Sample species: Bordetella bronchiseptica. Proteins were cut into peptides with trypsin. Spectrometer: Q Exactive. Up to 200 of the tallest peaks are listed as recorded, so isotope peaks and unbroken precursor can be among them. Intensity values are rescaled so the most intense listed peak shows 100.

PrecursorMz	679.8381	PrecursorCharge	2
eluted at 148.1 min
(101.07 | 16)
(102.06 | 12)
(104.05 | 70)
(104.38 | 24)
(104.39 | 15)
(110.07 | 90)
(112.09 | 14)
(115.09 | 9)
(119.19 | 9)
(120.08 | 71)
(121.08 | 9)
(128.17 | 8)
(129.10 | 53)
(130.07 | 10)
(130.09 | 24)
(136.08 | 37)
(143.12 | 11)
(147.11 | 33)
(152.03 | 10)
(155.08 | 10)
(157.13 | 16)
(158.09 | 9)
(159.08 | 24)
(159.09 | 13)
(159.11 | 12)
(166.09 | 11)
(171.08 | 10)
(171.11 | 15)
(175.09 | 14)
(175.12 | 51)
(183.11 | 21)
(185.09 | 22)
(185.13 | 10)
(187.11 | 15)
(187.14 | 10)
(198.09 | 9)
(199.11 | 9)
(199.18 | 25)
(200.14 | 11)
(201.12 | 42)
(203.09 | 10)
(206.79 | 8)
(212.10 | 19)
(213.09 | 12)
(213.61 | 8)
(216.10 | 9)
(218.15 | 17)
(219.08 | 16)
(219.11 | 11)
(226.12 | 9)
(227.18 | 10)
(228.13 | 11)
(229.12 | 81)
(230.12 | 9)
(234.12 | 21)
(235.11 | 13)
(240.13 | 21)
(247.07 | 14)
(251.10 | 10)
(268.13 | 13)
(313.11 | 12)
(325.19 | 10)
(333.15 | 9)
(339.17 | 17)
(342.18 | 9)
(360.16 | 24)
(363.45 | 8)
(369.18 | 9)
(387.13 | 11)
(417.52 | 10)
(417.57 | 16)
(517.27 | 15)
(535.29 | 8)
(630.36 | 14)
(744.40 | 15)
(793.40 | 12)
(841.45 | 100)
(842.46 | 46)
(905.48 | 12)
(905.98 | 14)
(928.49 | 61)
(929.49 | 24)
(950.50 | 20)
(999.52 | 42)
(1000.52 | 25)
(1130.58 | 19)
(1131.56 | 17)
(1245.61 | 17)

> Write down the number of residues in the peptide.
12 residues in total.

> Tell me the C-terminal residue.
Residue: aspartate (D).

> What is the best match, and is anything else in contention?
IDMASPNINLRD [99%]

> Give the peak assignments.
104.05 immonium M | 112.09 immonium R-NH3 | 201.12 a2 | 229.12 b2 | 325.19 int(PNI) | 342.18 int(NIN) | 360.16 b3 | 517.27 y4 | 630.36 y5 | 744.40 y6 | 841.45 y7 | 842.46 y7 M+1 | 928.49 y8 | 929.49 y8 M+1 | 999.52 y9 | 1000.52 y9 M+1 | 1130.58 y10

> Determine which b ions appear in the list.
b2 and b3.

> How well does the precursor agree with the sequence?
Calculated m/z 679.8403 implies an error of -3.2 ppm.

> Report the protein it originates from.
Glutamine--tRNA ligase (glnS, Q7WGA6), residues 205 to 216.

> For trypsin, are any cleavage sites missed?
Cleavage did not occur after R11; the total is 1.